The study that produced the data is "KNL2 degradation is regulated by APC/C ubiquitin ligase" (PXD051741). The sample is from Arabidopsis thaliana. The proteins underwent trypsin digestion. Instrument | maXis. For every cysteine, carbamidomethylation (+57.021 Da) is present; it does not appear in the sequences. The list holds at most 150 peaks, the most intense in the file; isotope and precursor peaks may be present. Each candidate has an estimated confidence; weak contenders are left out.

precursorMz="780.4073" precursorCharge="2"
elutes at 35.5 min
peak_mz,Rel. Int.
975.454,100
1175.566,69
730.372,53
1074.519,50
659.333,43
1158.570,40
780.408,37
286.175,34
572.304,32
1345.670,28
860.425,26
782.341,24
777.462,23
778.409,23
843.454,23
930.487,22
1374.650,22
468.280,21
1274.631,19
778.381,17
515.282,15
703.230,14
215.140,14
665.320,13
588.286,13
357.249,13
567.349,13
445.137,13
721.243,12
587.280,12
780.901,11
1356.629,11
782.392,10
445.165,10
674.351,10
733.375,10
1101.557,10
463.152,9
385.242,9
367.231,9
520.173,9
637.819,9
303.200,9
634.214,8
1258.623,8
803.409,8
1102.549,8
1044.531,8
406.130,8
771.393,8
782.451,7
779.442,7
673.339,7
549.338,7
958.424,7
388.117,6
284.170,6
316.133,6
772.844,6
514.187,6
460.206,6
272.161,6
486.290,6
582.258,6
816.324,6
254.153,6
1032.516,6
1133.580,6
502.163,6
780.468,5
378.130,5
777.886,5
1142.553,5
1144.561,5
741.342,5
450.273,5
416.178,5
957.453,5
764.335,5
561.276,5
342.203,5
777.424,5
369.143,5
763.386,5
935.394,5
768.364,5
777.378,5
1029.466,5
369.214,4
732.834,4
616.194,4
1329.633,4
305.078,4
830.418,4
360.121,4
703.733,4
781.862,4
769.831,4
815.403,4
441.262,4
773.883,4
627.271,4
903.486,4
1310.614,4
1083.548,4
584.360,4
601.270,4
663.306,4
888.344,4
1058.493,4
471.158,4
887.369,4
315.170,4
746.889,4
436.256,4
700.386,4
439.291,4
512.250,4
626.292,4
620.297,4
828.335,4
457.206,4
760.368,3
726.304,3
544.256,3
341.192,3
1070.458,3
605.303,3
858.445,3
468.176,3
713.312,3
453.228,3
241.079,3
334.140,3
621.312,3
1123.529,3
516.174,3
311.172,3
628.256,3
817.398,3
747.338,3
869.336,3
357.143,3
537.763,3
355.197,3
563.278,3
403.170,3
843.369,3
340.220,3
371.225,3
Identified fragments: 215.14 b2, 272.16 int. AVT, 284.17 y2, 286.18 b3, 357.25 a4, 367.23 b4-H2O, 371.23 int. AVTV, 385.24 b4, 468.28 b5-H2O, 486.29 b5, 537.76 y9 2+, 561.28 y4, 567.35 b6-H2O, 588.29 y10 2+, 637.82 y11 2+, 673.34 y12 2+, 700.39 b7, 771.39 parent-H2O 2+, 780.41 parent 2+, 803.41 y6, 860.43 y7, 958.42 y8-NH3, 975.45 y8, 1074.52 y9, 1175.57 y10, 1258.62 b12-H2O, 1274.63 y11, 1345.67 y12
Match: TIAVTVN(deam)GEIYNHK (0.99)
Modifications: deamidation on N7
Monoisotopic mass: 1558.7991 Da
Error: +0.6 ppm
Intensity explained: 37%
Bonds covered: 9 of 13
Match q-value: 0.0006
Residues whose order the peaks leave open: T1-I2, E9-I10, Y11-N12, H13-K14